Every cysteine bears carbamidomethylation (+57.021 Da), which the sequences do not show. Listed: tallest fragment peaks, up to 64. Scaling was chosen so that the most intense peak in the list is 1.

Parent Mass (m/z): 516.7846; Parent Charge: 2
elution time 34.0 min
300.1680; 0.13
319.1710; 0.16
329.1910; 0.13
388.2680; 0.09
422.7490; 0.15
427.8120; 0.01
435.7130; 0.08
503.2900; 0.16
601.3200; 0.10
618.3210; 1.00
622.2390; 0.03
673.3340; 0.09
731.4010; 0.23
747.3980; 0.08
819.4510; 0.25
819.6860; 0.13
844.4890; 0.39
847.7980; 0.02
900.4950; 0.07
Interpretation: STLLDALSGR
Assignment confidence: 98%
Modifications: none
Error: -6.3 ppm
Matched intensity: 66%
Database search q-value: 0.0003
Measured neutral mass: 1031.555 Da
Order taken from the database: S1-T2, S8-R10
Fragment annotation: y3 at 319.1710 | y8^2 at 422.7490 | y5 at 503.2900 | b6 at 601.3200 | y6 at 618.3210 | y7 at 731.4010 | y8 at 844.4890

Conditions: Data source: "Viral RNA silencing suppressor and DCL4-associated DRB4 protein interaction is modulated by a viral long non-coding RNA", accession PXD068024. Organism(s): Nicotiana benthamiana. Recorded for this sample: material: leaf; treatment: TurboID-EYFP-p14 (bait); extract: streptavidin enrichment of biotinylated proteins; dose: 200 µM biotin; time: 40 h post-infiltration plus 6 h biotin; method: timsTOF Pro 2, DDA. The peptides come from proteins digested with trypsin.